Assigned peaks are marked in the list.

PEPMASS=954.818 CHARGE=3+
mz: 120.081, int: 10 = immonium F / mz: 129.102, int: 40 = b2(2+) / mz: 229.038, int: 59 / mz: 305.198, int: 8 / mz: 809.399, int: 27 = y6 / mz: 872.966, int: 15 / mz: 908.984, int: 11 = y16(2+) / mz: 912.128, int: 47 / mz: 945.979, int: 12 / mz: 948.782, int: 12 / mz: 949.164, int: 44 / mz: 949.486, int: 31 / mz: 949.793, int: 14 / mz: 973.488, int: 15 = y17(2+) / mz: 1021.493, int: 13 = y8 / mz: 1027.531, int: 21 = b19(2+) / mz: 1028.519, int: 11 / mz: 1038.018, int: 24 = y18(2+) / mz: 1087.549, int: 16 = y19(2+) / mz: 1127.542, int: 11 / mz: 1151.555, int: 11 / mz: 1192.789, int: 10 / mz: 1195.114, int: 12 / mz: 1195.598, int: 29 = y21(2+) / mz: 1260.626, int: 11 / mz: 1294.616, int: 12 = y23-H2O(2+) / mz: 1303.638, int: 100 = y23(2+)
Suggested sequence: KKSESEVEEAAAIIAQ(deam)RPDNPREFF
How sure: about even, 60%
Neutral mass: 2861.432 Da

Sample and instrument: Origin (species): Homo sapiens. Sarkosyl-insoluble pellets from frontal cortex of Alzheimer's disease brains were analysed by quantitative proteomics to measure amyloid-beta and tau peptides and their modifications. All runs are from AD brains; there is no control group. Recorded for this sample: material: frontal cortex; clinical group: Alzheimer's disease. Digestion: Lys-N. The peptide ions were fragmented by HCD; the mass spectrometer was Orbitrap Eclipse.